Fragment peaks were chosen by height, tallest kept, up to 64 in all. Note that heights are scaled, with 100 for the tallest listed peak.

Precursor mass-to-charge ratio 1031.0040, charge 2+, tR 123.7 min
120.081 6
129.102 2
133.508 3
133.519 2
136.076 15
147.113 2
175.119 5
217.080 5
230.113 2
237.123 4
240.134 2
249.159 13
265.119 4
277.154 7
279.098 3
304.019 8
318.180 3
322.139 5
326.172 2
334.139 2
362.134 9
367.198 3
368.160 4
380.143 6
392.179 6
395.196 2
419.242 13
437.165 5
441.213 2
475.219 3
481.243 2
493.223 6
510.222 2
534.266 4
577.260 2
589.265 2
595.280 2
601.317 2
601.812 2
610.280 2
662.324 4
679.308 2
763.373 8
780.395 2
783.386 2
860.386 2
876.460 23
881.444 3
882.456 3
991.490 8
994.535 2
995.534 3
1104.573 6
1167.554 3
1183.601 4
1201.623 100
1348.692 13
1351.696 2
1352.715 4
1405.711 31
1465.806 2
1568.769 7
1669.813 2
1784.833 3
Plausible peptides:
#1 LYDTYGFPLDLTQDMLR [secure]
Mods: none; Formula: C94H141N21O29S; Intensity explained: 83%; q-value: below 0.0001; From protein: Alanine--tRNA ligase (alaS, A0AAI8QHM3); Protein positions: 459-475; Protein's organism: Helicobacter cinaedi; Order not shown by the fragments: L1-Y2, M15-L16
Fragment matches: 1201.623 = y10, 1405.711 = y12, 876.460 = y7, 136.076 = imm Y, 1348.692 = y11, 249.159 = a2, 419.242 = y3, 362.134 = YDT-18 internal, 763.373 = y6, 991.490 = y8, 277.154 = b2, 1568.769 = y13, 392.179 = b3, 380.143 = YDT internal, 1104.573 = y9, 493.223 = b4, 120.081 = imm F, 437.165 = DTYG internal, 175.119 = y1, 217.080 = DT internal, 322.139 = TYG internal, 237.123 = TY-28 internal, 662.324 = y5, 1183.601 = y10-18, 534.266 = y4, 368.160 = YGF internal, 265.119 = TY internal, 279.098 = YD internal, 475.219 = b4-18, 1167.554 = b10-18, 1784.833 = y15, 326.172 = PLD internal, 1669.813 = y14, 601.317 = y10^2+, 230.113 = TQ internal, 860.386 = b7

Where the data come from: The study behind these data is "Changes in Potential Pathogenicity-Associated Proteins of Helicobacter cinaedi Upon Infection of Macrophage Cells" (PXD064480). The origin of the sample is Helicobacter cinaedi CCUG 18818 = ATCC BAA-847. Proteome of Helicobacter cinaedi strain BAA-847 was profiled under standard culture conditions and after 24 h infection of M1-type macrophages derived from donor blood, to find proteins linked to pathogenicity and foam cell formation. The peptides come from proteins digested with trypsin. Data were collected on Q Exactive HF.